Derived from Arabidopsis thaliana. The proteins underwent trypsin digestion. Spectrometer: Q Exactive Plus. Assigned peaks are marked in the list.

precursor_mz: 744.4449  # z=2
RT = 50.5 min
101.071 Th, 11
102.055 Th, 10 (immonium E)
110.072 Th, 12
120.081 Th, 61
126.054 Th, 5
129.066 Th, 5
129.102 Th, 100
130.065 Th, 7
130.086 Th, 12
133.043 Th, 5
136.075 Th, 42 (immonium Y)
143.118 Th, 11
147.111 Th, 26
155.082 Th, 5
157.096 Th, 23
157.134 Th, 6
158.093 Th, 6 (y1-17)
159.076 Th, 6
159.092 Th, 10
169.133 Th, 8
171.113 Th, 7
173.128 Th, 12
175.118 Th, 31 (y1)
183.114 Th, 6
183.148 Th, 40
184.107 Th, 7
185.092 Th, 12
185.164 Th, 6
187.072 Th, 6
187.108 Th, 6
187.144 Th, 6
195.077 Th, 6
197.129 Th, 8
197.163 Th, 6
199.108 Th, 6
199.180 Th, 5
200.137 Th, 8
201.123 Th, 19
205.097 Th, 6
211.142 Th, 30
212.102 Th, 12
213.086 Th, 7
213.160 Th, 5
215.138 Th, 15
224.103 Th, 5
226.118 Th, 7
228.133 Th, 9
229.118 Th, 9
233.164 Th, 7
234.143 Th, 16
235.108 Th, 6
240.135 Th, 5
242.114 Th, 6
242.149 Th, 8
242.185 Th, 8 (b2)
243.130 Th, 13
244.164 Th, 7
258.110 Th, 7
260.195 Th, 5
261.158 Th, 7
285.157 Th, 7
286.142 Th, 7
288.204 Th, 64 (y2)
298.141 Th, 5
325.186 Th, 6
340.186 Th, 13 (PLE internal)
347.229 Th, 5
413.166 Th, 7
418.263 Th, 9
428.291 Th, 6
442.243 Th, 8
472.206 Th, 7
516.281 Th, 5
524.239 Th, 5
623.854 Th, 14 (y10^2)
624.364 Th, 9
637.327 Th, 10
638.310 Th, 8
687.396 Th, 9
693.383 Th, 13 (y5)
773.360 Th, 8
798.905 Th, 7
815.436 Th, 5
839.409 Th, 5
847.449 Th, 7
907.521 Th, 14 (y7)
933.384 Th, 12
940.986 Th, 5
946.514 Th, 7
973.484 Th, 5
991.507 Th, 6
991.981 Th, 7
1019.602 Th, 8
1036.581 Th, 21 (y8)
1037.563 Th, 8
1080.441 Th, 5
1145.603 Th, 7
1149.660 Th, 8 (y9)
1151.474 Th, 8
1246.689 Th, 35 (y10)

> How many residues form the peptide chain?
It has 12 residues.

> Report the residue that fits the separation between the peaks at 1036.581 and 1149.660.
That is a gap of 113.079, so it matches leucine or isoleucine (L/I) (residue mass 113.084).

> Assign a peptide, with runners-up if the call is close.
KLPLETIYLEIR, probability 0.99

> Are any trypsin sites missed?
Number missed: 1, directly after K1.